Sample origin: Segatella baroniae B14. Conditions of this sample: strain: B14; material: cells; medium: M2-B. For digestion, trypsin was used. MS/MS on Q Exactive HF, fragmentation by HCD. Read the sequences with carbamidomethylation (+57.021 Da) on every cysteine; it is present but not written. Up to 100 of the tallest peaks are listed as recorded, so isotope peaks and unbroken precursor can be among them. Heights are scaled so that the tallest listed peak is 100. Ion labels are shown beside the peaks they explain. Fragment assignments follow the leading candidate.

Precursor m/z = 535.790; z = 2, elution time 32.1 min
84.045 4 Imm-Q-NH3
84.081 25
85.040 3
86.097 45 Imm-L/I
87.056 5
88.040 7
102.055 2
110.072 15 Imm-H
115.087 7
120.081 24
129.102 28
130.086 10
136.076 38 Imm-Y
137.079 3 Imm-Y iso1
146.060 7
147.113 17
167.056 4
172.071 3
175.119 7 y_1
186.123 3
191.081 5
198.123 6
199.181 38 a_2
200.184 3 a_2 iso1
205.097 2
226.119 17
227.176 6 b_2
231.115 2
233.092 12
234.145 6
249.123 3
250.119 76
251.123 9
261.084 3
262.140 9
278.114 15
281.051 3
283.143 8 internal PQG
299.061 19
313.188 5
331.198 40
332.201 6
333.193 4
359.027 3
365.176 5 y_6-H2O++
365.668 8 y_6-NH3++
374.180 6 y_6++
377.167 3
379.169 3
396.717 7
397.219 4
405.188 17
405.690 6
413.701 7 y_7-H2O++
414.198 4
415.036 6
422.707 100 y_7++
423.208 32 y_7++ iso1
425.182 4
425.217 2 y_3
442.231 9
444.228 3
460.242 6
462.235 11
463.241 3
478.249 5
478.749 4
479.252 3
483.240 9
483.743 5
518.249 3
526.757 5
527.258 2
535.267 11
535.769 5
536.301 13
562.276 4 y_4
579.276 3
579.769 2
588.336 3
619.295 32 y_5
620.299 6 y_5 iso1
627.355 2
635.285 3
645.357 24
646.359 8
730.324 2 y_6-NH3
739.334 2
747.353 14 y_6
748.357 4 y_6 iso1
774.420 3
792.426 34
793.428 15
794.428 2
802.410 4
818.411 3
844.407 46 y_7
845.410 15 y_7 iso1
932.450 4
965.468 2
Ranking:
- LIPQGHSYR (99%)
Modifications: none
Bond coverage: 6 of 8
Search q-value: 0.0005
Protein: Glucose-1-phosphate cytidylyltransferase (PBR_1275, D8DTM4)
Position in protein: 206-214
Species: Segatella baroniae
Probable co-eluting peptide: NYFGKEPSK, charge 2, m/z 535.27; its peaks: y_1 147.113, y_2 234.145, b_2 278.114, y_3 331.198, b_3 425.182, y_4 460.242, y_5 588.336, y_6 645.357, y_7 792.426